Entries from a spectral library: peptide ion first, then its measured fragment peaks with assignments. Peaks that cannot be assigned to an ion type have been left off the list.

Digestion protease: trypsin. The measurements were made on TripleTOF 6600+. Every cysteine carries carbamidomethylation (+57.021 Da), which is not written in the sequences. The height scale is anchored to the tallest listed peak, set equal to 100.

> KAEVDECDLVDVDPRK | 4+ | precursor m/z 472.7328
133.042  32 C(cam) immonium
200.143  18 b2
245.077  14 internal DE
329.182  46 b3
389.148  14 internal CDL
400.263  100 y3
414.731  37 y7++
428.251  32 b4
525.268  19 b5-H2O
528.791  50 y9++
543.279  73 b5
608.800  41 y10++
654.307  23 b6-H2O
664.311  14 y11-H2O++
672.325  32 b6
673.321  37 y11++
729.384  18 y6
828.452  46 y7
1042.469  9 b9-H2O
1056.579  9 y9
Probability: 0.99

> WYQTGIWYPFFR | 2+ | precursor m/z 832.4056
400.217  14 internal QTGI
566.315  43 y4
915.441  57 y6
1028.554  29 y7
1085.554  71 y8
1186.605  100 y9
1296.663  14 y10-H2O
1477.705  13 y11
Probability: 0.99

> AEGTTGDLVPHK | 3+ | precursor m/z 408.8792
102.055  12 E immonium
129.104  18 y1-H2O
130.085  9 y1-NH3
159.077  32 internal GT
173.092  87 a2
187.073  21 internal EG
201.088  53 b2
363.216  8 y3-H2O
381.227  70 y3
383.215  8 y7++
433.743  21 y8++
480.291  16 y4
484.264  12 y9++
593.374  9 y5
632.252  11 b7
708.410  21 y6
765.427  24 y7
866.470  11 y8
1006.538  18 y10-H2O
1024.551  100 y10
1135.577  12 y11-H2O
1153.603  14 y11
Probability: 0.99